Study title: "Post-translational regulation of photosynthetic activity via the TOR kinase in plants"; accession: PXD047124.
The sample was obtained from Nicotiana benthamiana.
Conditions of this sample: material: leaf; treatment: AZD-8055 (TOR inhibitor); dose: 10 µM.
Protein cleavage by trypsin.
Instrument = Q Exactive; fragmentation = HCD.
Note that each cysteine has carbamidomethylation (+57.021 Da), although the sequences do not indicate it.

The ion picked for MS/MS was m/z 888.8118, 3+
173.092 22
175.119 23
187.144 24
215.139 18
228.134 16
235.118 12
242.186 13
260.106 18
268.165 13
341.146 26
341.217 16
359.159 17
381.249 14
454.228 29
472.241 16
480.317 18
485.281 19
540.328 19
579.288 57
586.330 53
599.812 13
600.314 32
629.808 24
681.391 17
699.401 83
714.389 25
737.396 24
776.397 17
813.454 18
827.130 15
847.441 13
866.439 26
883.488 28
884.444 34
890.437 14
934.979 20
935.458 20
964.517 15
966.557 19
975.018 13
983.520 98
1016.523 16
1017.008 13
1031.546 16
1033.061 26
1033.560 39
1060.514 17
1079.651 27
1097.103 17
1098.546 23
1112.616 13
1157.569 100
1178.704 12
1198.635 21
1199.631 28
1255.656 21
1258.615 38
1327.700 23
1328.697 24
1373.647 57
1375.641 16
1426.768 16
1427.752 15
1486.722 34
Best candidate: ADATLKVPGLLVIDTPGHESFTNLR (high, 90%)
Molecular formula: C119H194N32O37; Intensity explained: 65%; Bond coverage: 15 of 24; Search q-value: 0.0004; Precursor neutral mass: 2663.414 Da; Order taken from the database: A1-T4, G9-L10, G17-H18, S20-L24
Peak assignments: 175.119 is y1, 737.396 is y6, 866.439 is y7, 1060.514 is y9, 1157.569 is y10, 579.288 is y10++, 1258.615 is y11, 629.808 is y11++, 1373.647 is y12, 1486.722 is y13, 934.979 is y17++, 983.520 is y18++, 1033.061 is y19++, 1097.103 is y20++, 359.159 is b4, 472.241 is b5, 699.401 is b7, 966.557 is b10, 1079.651 is b11, 540.328 is b11++, 1178.704 is b12, 964.517 is b19++, 485.281 is y4-H2O, 975.018 is y18-NH3++, 341.146 is b4-H2O, 454.228 is b5-H2O, 681.391 is b7-H2O, 173.092 is AT internal, 187.144 is TL-CO internal, 215.139 is TL internal, 228.134 is NL internal, 242.186 is LK internal, 268.165 is PGL internal, 381.249 is PGLL internal, 480.317 is PGLLV internal, 1033.560 is y19++ isotope